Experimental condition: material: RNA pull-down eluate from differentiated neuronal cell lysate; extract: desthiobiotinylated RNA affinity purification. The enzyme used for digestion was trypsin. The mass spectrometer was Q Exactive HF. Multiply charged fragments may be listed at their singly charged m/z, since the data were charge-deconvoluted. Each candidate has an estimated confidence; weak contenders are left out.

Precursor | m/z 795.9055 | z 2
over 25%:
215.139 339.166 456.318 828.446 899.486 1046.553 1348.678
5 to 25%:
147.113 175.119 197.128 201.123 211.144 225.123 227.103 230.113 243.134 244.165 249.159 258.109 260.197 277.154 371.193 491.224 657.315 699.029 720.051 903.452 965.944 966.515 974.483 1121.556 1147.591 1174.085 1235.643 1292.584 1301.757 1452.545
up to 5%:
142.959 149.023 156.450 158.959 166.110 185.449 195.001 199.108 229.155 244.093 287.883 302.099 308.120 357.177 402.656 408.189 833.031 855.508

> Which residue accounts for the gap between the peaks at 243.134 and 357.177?
A residue mass of 114.043, that of asparagine (N), matches the observed gap of 114.043.

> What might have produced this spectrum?
ELNSTFAEQDPVLK (confidence 0.99)

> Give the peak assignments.
147.113 = y1, 197.128 = int. PV, 215.139 = a2, 225.123 = b2-H2O, 230.113 = int. EQ-CO, 243.134 = b2, 244.093 = int. QD, 258.109 = int. EQ, 260.197 = y2, 339.166 = b3-H2O, 357.177 = b3, 456.318 = y4, 828.446 = y7, 899.486 = y8, 1046.553 = y9, 1147.591 = y10, 1348.678 = y12

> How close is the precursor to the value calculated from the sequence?
Calculation gives m/z 795.9041, hence an error of +1.7 ppm.

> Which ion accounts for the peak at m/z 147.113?
m/z: 147.113 | Ion: y1 | Description: the last residue (K), charge 1+

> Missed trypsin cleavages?
Missed cleavages: none.

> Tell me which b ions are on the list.
b2 and b3.